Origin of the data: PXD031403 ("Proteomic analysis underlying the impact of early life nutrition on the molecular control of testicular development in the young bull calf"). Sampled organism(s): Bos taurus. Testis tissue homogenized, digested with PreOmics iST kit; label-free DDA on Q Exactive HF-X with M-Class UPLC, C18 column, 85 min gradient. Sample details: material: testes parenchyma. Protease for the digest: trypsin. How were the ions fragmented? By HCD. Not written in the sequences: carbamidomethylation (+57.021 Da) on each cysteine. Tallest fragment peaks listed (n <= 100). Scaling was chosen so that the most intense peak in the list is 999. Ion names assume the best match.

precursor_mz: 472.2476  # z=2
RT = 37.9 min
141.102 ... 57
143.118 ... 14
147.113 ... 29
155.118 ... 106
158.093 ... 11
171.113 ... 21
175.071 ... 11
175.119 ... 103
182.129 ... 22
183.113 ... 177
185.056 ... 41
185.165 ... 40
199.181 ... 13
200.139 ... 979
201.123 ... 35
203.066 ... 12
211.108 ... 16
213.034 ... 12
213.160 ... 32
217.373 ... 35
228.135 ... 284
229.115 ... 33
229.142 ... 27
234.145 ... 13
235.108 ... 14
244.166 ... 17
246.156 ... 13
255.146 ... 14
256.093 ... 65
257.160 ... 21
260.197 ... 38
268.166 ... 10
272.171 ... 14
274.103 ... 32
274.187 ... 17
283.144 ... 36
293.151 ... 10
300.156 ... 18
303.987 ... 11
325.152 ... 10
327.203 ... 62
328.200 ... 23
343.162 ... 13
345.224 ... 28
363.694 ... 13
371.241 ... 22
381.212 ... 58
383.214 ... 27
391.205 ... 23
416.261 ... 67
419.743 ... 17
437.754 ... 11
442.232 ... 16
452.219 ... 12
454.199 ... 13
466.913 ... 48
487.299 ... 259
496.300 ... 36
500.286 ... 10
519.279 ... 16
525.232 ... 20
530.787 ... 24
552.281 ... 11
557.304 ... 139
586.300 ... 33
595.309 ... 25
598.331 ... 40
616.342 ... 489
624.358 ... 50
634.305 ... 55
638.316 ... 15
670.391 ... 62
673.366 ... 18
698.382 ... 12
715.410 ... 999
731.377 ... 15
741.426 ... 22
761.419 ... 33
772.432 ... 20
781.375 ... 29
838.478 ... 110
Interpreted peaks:
175.119	y1 +R
272.171	y2 +P
371.241	y3 +V
500.286	y4 +E
557.304	y5 +G
670.391	y6 +L
741.426	y7 +A
203.066	b2 +DS
274.103	b3 +A
158.093	y1-NH3
255.146	y2-NH3
185.056	b2-H2O
256.093	b3-H2O
175.071	a2
Candidate: DSALGEVPR [0.90]
Chemical formula: C39H66N12O15
Monoisotopic mass: 942.4771 Da
Mass error: +3.8 ppm
Intensity explained: 10%
Species: Bos taurus
Measured neutral mass: 942.481 Da